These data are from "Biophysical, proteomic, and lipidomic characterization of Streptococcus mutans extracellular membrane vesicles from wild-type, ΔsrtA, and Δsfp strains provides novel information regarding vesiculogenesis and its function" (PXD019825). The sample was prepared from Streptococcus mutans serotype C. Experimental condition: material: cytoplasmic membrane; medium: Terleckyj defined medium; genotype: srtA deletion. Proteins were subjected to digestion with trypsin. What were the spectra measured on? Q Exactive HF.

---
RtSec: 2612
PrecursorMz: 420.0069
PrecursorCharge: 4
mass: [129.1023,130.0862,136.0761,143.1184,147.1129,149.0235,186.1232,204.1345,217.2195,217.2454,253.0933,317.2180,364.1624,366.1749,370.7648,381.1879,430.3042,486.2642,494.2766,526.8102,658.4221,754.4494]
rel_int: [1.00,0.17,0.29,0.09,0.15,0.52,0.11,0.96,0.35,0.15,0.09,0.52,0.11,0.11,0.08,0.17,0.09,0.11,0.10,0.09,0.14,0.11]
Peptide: KDHLLGLKENVIIGK (highly likely, 90%)
Chemical formula: C76H133N21O21; Error: +0.0 ppm; Matched intensity: 67%; Bond coverage: 6 of 14; Order not fixed by the main ion series: K1-H3, L5-V11
Peak assignments: 129.1023 y1-H2O | 130.0862 y1-NH3 | 147.1129 y1 | 186.1232 y2-H2O | 204.1345 y2 | 253.0933 internal DH | 317.2180 y3 | 364.1624 b3-NH3 | 366.1749 internal DHL | 381.1879 b3 | 430.3042 y4 | 494.2766 b4 | 754.4494 y7-H2O